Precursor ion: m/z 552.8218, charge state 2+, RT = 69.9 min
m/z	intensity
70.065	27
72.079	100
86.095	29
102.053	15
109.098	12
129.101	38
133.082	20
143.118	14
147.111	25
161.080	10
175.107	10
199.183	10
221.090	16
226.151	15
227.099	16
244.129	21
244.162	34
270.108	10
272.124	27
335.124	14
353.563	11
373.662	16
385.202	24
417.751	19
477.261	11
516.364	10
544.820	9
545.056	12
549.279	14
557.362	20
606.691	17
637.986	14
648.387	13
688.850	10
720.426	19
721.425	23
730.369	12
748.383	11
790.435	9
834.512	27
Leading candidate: N(deam)GVLYISIPK, confident
Elemental formula: C52H85N11O15 | Monoisotopic mass: 1103.6227 Da | Matched intensity: 53% | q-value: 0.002 | Precursor neutral mass: 1103.629 Da | Stretches of unproven order: N1-V3, I6-S7
Fragment matches: V immonium 72.079; y(1)-H2O 129.101; y(2) 244.162; L/I immonium 86.095; P immonium 70.065; b(3) 272.124; y(1) 147.111; b(4) 385.202; a(3) 244.129; y(5) 557.362; y(6) 720.426; y(2)-H2O 226.151; b(7)-H2O 730.369; b(7) 748.383

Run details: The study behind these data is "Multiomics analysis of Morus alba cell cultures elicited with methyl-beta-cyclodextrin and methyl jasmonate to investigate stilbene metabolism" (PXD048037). The sample comes from Morus alba. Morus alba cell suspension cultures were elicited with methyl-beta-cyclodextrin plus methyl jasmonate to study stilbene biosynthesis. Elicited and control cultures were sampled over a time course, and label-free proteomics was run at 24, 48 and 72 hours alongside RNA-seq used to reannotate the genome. Sample conditions: material: suspension culture cells; extract: total protein, phenol extraction, tryptic digest; time: 24 h. Cleavage enzyme: trypsin. Note that the data were acquired on 6550 iFunnel Q-TOF LC/MS with CID fragmentation.